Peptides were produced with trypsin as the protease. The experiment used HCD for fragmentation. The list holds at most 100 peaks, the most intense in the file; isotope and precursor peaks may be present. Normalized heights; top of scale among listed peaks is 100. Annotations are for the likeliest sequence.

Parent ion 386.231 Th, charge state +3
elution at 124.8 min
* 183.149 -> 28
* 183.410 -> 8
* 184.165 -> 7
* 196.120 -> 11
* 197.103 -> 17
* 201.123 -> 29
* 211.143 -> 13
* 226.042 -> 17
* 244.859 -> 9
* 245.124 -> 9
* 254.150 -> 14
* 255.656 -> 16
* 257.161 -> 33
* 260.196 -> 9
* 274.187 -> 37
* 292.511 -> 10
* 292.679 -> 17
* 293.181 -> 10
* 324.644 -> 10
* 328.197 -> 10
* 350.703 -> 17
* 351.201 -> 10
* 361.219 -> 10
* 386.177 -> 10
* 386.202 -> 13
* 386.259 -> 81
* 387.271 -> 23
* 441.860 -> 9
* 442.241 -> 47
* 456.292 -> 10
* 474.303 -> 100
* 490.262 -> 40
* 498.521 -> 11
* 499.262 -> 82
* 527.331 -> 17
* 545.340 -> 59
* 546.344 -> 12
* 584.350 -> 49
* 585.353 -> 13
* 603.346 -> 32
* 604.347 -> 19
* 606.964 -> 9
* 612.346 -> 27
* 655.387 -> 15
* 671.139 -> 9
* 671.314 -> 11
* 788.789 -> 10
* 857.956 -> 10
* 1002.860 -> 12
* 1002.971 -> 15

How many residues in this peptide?
Peptide length = 11 residues.

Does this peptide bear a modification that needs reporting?
No modification to report.

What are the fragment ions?
y2 274.187
y4 474.303
y5 545.340
b4 442.241
b5 499.262
b6 612.346
y2-NH3 257.161
y4-H2O 456.292
y5-H2O 527.331
b2-H2O 196.120
b2-NH3 197.103
a6 584.350
int SL 201.123
y5 13C 546.344
a6 13C 585.353

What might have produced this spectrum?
{"GRLDGLASLVR": "confident"}

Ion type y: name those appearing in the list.
y2, y4 and y5.

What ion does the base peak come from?
The signal at m/z 474.303 corresponds to y4, namely the last 4 residues (SLVR), charge 1+.

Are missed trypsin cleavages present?
It contains 1, located after R2.